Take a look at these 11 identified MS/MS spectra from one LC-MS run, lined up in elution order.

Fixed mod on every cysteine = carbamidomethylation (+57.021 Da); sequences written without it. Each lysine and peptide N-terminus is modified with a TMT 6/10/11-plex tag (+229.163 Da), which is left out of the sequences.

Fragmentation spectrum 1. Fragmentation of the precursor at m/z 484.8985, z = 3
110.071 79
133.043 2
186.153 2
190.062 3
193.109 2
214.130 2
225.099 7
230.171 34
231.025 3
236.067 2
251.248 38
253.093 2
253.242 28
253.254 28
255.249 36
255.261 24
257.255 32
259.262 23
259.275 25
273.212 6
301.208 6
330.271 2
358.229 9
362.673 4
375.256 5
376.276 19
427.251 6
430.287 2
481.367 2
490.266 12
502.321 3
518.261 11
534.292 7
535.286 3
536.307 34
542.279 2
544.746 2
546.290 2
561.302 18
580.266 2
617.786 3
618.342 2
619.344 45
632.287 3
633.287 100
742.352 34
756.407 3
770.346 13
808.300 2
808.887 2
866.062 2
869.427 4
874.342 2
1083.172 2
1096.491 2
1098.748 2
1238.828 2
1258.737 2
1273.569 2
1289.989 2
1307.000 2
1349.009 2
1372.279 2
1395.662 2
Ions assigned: 376.28 [y_1], 536.31 [y_2], 301.21 [b_1], 358.23 [b_2], 518.26 [b_3], 633.29 [b_4], 770.35 [b_5], 619.34 [y_3-CH4SO], 756.41 [y_4-CH4SO], 273.21 [a_1], 490.27 [a_3], 742.35 [a_5], 110.07 [imm H], 133.04 [imm C(cam)], 230.17 [cleaved tag]
Hits:
1) AGCDHM[Oxidation]CK, 99%
Calculated mass: 1451.6725 Da; Intensity explained: 53%; Bond coverage: 7 of 7; Taxon: Mytilus galloprovincialis

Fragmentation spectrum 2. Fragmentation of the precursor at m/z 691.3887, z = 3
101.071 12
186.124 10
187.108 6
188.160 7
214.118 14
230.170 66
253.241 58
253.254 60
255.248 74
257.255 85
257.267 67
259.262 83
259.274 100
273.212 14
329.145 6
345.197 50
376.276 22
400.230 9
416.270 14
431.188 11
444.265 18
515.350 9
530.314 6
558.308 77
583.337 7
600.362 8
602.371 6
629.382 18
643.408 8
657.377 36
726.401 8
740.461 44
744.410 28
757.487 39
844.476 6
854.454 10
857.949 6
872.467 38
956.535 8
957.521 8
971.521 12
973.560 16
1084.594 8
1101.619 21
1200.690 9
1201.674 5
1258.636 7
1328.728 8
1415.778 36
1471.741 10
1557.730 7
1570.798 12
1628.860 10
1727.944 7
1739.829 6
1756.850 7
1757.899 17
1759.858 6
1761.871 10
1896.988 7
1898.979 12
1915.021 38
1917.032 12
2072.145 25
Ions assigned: 376.28 [y_1], 757.49 [y_4], 973.56 [y_6], 1101.62 [y_7], 1200.69 [y_8], 1415.78 [y_10], 1727.94 [y_13], 345.20 [b_1], 444.27 [b_2], 558.31 [b_3], 657.38 [b_4], 744.41 [b_5], 872.47 [b_6], 515.35 [y_2-NH3], 643.41 [y_3-NH3], 740.46 [y_4-NH3], 956.54 [y_6-NH3], 1084.59 [y_7-NH3], 726.40 [b_5-H2O], 854.45 [b_6-H2O], 416.27 [a_2], 530.31 [a_3], 629.38 [a_4], 844.48 [a_6], 2072.15 [prec], 101.07 [imm Q], 230.17 [cleaved tag]
Hits:
1) DVNVSQVQSEPQRK, 99%
Calculated mass: 2071.1428 Da; Intensity explained: 44%; Bond coverage: 10 of 13; Taxon: Mytilus galloprovincialis

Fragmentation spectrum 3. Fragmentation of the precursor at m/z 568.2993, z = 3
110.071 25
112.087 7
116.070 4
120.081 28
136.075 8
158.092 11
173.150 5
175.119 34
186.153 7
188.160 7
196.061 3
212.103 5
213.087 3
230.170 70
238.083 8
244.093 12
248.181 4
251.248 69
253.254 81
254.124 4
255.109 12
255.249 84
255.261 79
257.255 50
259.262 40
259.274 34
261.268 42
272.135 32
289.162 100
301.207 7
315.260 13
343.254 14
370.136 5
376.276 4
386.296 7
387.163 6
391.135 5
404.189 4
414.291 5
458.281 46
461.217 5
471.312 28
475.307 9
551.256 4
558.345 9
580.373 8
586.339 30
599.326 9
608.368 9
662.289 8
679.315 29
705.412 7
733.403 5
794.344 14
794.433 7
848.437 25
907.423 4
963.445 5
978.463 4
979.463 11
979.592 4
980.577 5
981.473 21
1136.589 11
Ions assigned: 175.12 [y_1], 599.33 [y_6], 301.21 [b_1], 414.29 [b_2], 471.31 [b_3], 608.37 [b_4], 794.43 [b_6], 158.09 [y_1-NH3], 386.30 [a_2], 580.37 [a_4], 110.07 [imm H], 112.09 [imm R-NH3], 120.08 [imm F], 136.08 [imm Y], 230.17 [cleaved tag]
Hits:
1) AIGHADFYPNGGVR, 90%
Calculated mass: 1701.8790 Da; Intensity explained: 21%; Bond coverage: 7 of 13; Taxon: Mytilus galloprovincialis

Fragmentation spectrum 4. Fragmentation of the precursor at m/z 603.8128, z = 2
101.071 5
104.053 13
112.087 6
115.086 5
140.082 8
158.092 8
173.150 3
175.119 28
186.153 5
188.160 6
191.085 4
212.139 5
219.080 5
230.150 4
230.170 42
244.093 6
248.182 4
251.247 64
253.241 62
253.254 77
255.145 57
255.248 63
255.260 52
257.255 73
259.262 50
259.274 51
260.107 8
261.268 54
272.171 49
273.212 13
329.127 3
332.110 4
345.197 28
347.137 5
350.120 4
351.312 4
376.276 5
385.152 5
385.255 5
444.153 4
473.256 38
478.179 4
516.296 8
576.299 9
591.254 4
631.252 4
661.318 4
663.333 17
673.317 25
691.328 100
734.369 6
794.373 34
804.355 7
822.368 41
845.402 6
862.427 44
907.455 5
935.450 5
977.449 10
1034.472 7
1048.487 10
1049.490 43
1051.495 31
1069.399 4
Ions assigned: 175.12 [y_1], 272.17 [y_2], 385.26 [y_3], 516.30 [y_4], 734.37 [y_6], 862.43 [y_7], 345.20 [b_1], 473.26 [b_2], 691.33 [b_4], 822.37 [b_5], 935.45 [b_6], 158.09 [y_1-NH3], 255.15 [y_2-NH3], 845.40 [y_7-NH3], 673.32 [b_4-H2O], 804.36 [b_5-H2O], 576.30 [a_3], 663.33 [a_4], 794.37 [a_5], 907.46 [a_6], 329.13 [QMS-H2O internal], 332.11 [MSM-H2O internal], 347.14 [QMS internal], 350.12 [MSM internal], 478.18 [QMSM internal], 101.07 [imm Q], 104.05 [imm M], 112.09 [imm R-NH3], 230.17 [cleaved tag]
Hits:
1) DQMSMIPR, 99%
Calculated mass: 1205.6100 Da; Intensity explained: 45%; Bond coverage: 6 of 7; Taxon: Mytilus galloprovincialis

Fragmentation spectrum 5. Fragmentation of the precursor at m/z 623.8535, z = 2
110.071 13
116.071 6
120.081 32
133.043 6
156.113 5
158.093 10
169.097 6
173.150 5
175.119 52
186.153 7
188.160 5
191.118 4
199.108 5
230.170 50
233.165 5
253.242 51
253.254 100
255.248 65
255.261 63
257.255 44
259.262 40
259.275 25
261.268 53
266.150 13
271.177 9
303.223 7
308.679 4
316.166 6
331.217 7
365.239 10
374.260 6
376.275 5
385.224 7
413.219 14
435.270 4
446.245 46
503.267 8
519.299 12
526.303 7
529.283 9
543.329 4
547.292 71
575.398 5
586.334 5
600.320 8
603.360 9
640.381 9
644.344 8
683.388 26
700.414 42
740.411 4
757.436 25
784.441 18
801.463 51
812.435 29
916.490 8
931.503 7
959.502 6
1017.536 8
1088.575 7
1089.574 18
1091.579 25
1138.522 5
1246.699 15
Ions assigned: 175.12 [y_1], 435.27 [y_3], 603.36 [y_5], 700.41 [y_6], 801.46 [y_7], 916.49 [y_8], 331.22 [b_1], 446.25 [b_2], 547.29 [b_3], 644.34 [b_4], 812.44 [b_6], 959.50 [b_7], 158.09 [y_1-NH3], 271.18 [y_2-NH3], 586.33 [y_5-NH3], 683.39 [y_6-NH3], 784.44 [y_7-NH3], 529.28 [b_3-H2O], 303.22 [a_1], 519.30 [a_3], 931.50 [a_7], 1246.70 [prec], 266.15 [PPA internal], 316.17 [PAF internal], 413.22 [PPAF internal], 526.30 [PPAFL internal], 120.08 [imm F], 230.17 [cleaved tag]
Hits:
1) TDTPPAFLR, 99%
Calculated mass: 1245.6920 Da; Intensity explained: 46%; Bond coverage: 7 of 8; Taxon: Mytilus galloprovincialis

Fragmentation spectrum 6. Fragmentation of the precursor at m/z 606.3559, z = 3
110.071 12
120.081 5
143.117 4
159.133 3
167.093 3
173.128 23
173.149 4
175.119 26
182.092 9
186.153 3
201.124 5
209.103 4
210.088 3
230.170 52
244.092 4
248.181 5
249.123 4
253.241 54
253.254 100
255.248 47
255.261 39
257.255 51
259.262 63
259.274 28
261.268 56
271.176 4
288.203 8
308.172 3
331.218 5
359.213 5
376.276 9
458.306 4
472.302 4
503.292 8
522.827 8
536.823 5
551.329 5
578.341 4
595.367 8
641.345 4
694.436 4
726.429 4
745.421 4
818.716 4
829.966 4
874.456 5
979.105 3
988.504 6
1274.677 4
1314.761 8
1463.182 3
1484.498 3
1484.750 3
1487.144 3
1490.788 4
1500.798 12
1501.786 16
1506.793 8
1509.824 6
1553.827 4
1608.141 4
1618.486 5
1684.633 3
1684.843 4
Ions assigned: 175.12 [y_1], 288.20 [y_2], 503.29 [y_4], 745.42 [y_6], 874.46 [y_7], 988.50 [y_8], 359.21 [b_1], 472.30 [b_4++], 536.82 [b_5++], 1314.76 [b_7], 271.18 [y_2-NH3], 331.22 [a_1], 230.17 [cleaved tag]
Hits:
1) EKLNELENTLR, 90%
Calculated mass: 1816.0460 Da; Intensity explained: 17%; Bond coverage: 7 of 10; Taxon: Mytilus galloprovincialis

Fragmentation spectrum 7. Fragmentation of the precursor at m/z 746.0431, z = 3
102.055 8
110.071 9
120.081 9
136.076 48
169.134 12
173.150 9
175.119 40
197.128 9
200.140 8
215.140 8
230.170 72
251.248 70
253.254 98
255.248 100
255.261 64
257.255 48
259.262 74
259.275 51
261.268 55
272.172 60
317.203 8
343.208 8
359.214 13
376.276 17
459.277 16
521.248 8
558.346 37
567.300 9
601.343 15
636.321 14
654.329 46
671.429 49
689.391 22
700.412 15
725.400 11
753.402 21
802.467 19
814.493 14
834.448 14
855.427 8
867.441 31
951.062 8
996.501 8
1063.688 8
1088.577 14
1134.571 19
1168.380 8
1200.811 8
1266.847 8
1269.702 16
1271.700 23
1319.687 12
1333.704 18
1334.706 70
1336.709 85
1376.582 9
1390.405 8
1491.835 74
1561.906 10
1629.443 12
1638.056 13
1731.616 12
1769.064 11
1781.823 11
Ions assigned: 175.12 [y_1], 521.25 [y_4], 834.45 [y_7], 317.20 [b_1], 567.30 [b_3], 654.33 [b_4], 753.40 [b_5], 867.44 [b_6], 343.21 [y_3-H2O], 636.32 [b_4-H2O], 725.40 [a_5], 102.06 [imm E], 136.08 [imm Y], 230.17 [cleaved tag]
Hits:
1) SSYSVNYGESVTLVCSVR, 90%
Calculated mass: 2235.1044 Da; Intensity explained: 20%; Bond coverage: 8 of 17; Taxon: Mytilus galloprovincialis

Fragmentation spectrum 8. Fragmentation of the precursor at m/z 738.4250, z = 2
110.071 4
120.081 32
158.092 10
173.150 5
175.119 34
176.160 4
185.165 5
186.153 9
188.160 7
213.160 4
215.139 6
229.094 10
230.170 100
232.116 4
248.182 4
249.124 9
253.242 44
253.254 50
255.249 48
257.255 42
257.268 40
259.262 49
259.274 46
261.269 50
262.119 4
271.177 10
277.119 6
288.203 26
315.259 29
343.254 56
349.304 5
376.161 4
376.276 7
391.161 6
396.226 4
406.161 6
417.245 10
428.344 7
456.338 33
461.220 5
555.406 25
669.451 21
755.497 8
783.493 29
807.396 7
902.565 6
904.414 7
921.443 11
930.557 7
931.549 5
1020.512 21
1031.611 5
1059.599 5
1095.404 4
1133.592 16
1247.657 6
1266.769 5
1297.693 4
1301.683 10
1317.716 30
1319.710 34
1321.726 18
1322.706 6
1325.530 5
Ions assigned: 175.12 [y_1], 288.20 [y_2], 417.25 [y_3], 807.40 [y_6], 921.44 [y_7], 461.22 [y_7++], 1020.51 [y_8], 1133.59 [y_9], 343.25 [b_1], 456.34 [b_2], 555.41 [b_3], 669.45 [b_4], 783.49 [b_5], 930.56 [b_6], 1059.60 [b_7], 158.09 [y_1-NH3], 271.18 [y_2-NH3], 904.41 [y_7-NH3], 315.26 [a_1], 428.34 [a_2], 755.50 [a_5], 902.57 [a_6], 1031.61 [a_7], 376.16 [NNF internal], 391.16 [NFE internal], 406.16 [FEE internal], 120.08 [imm F], 230.17 [cleaved tag]
Hits:
1) LIVNNFEEIR, 99%
Calculated mass: 1474.8347 Da; Intensity explained: 48%; Bond coverage: 9 of 9; Taxon: Mytilus galloprovincialis

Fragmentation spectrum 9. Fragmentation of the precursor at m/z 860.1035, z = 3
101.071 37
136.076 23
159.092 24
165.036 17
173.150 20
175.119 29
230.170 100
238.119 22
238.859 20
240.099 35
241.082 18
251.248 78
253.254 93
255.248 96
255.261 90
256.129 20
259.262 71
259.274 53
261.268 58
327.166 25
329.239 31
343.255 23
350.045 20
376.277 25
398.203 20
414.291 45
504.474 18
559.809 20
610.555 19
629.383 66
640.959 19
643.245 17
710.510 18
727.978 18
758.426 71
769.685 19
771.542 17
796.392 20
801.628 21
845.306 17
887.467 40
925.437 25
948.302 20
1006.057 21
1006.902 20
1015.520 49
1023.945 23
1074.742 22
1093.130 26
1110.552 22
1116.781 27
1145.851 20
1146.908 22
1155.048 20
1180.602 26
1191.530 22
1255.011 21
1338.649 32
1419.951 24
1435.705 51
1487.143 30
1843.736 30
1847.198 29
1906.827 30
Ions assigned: 175.12 [y_1], 796.39 [y_7], 925.44 [y_8], 1180.60 [y_11], 1338.65 [y_13], 1435.71 [y_14], 343.26 [b_1], 414.29 [b_2], 629.38 [b_4], 758.43 [b_5], 887.47 [b_6], 1015.52 [b_7], 238.12 [PSA-H2O internal], 256.13 [PSA internal], 327.17 [PSAA internal], 398.20 [PSAAA internal], 101.07 [imm Q], 230.17 [cleaved tag]
Hits:
1) LASQEEQQPSAAALEQATSSFR, 99%
Calculated mass: 2577.2874 Da; Intensity explained: 33%; Bond coverage: 12 of 21; Taxon: Mytilus galloprovincialis

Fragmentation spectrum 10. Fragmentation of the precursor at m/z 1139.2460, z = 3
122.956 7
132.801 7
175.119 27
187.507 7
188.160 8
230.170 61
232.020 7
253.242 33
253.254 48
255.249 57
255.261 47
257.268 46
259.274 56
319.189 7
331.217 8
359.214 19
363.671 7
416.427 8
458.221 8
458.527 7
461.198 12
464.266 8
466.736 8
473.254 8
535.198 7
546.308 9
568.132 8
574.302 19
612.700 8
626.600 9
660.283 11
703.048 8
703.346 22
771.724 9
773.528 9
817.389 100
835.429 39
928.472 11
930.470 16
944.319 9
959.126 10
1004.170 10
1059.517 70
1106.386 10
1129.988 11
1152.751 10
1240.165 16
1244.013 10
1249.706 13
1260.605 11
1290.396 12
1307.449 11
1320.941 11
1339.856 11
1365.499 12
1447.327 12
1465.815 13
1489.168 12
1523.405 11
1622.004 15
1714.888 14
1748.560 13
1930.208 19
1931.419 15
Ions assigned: 175.12 [y_1], 835.43 [y_7], 1249.71 [y_9], 359.21 [b_1], 473.25 [b_2], 574.30 [b_3], 703.35 [b_4], 817.39 [b_5], 930.47 [b_6], 1059.52 [b_7], 461.20 [y_4-NH3], 331.22 [a_1], 546.31 [a_3], 458.22 [TENI internal], 230.17 [cleaved tag]
Hits:
1) ENTENIEISTDNLSDYVGKPLFTSDR, 90%
Calculated mass: 3414.7197 Da; Intensity explained: 37%; Bond coverage: 10 of 25; Taxon: Mytilus galloprovincialis

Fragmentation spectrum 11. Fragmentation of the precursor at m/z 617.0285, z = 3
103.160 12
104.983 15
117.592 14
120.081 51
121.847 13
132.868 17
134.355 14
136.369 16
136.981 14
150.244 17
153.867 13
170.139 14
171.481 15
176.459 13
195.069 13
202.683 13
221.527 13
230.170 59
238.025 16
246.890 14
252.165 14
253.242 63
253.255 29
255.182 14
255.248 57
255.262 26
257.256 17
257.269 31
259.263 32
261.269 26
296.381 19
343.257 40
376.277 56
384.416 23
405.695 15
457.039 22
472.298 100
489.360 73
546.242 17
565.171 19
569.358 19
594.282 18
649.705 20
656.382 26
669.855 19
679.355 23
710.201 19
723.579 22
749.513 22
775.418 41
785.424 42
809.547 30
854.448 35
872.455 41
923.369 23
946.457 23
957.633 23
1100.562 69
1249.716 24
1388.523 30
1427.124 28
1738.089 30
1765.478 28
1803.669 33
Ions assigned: 376.28 [y_1], 489.36 [y_2], 749.51 [y_4], 343.26 [b_1], 472.30 [b_2], 656.38 [b_4], 785.42 [b_5], 872.46 [b_6], 1100.56 [b_8], 854.45 [b_6-H2O], 120.08 [imm F], 230.17 [cleaved tag]
Hits:
1) LEPSESIDFLLK, 99%
Calculated mass: 1848.0650 Da; Intensity explained: 35%; Bond coverage: 8 of 11; Taxon: Mytilus galloprovincialis

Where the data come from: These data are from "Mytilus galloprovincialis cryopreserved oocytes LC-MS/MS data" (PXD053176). Sample: Mytilus galloprovincialis. Enzyme: trypsin. The mass spectrometer used for acquisition was LTQ Orbitrap Elite.